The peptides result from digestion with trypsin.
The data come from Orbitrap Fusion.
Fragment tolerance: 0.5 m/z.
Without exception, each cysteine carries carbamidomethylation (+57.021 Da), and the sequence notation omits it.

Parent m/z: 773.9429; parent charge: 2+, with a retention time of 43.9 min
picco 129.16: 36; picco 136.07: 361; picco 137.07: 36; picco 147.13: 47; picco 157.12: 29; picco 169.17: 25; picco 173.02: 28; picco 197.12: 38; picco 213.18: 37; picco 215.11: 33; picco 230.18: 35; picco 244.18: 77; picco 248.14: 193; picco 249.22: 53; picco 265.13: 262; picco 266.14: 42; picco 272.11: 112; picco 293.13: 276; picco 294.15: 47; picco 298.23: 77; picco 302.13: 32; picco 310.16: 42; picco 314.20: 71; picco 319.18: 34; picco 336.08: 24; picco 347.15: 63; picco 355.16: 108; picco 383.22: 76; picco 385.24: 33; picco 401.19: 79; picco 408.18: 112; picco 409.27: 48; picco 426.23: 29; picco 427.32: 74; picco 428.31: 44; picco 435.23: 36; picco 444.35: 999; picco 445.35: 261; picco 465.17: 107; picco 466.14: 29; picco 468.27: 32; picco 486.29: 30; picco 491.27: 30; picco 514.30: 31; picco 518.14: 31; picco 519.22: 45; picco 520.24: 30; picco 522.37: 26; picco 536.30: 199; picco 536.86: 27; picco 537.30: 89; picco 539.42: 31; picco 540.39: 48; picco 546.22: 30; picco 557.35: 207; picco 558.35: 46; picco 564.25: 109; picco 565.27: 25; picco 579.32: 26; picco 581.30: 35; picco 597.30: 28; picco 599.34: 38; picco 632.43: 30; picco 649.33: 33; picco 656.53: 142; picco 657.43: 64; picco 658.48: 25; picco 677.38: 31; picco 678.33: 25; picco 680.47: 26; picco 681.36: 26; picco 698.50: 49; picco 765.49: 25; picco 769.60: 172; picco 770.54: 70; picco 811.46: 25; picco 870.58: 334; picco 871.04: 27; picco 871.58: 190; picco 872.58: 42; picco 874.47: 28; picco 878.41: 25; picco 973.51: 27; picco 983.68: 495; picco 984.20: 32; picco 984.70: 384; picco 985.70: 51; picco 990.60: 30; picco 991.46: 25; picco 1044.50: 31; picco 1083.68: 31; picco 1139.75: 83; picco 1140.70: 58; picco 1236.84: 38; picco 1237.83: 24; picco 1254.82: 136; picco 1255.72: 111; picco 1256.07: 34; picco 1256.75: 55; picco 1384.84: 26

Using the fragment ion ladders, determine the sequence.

The 2+ precursor ion, m/z 773.9429, has neutral mass 1545.871 Da.

y-ion series, C-terminus onward, starting at 19.018 (water plus a proton):
y1 147.13: +128.11 = K/Q
y2 248.14: +101.01 = T
y3 347.15: +99.01 = V
y4 444.35: +97.20 = P
y5 557.35: +113.00 = L/I
y6 656.53: +99.18 = V
y7 769.60: +113.07 = L/I
y8 870.58: +100.98 = T
y9 983.68: +113.10 = L/I
y(n) 1139.75: +156.07 = possibly R, or G + V (order not shown)
y(n) 1254.82: +115.07 = D
From the final y ion to the full peptide (MH+): 292.06 = possibly E + Y (order not shown)

The b ladder begins at 1.007 (a proton) and is read from the N-terminus:
b2 293.13: +292.12 = possibly E + Y (order not shown)
b3 408.18: +115.05 = D
b4 465.17: +56.99 = G
b5 564.25: +99.08 = V
b6 677.38: +113.13 = L/I
b(n) 990.60: +313.22 = a gap (residues unknown)

From these steps alone: (292.12 Da)DGVLTLVLPVT(K/Q). I and L are not distinguished.

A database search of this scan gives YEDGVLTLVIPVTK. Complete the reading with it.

292.12 = YE (calculated 292.106)
Peptide mass: 1545.865 Da (calculated).

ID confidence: 99%
Fragment assignments:
| m/z | ion |
|---|---|
| 444.35 | y4 |
| 983.68 | y9 |
| 870.58 | y8 |
| 293.13 | b2 |
| 265.13 | a2 |
| 445.35 | y4 isotope |
| 557.35 | y5 |
| 536.30 | a5 |
| 248.14 | y2 |
| 769.60 | y7 |
| 656.53 | y6 |
| 1254.82 | y12 |
| 408.18 | b3 |
| 1255.72 | y12 isotope |
| 564.25 | b5 |
| 465.17 | b4 |
| 1139.75 | y11 |
| 770.54 | y7 isotope |
| 657.43 | y6 isotope |
| 347.15 | y3 |
| 1140.70 | y11 isotope |
| 540.39 | y5-NH3 |
| 147.13 | y1 |
| 558.35 | y5 isotope |
| 1236.84 | y12-H2O |
| 129.16 | y1-H2O |
| 230.18 | y2-H2O |
| 649.33 | a6 |
| 385.24 | y7 2+ |
| 677.38 | b6 |
| 539.42 | y5-H2O |
| 546.22 | b5-H2O |
| 990.60 | b9 |
| 466.14 | b4 isotope |
| 565.27 | b5 isotope |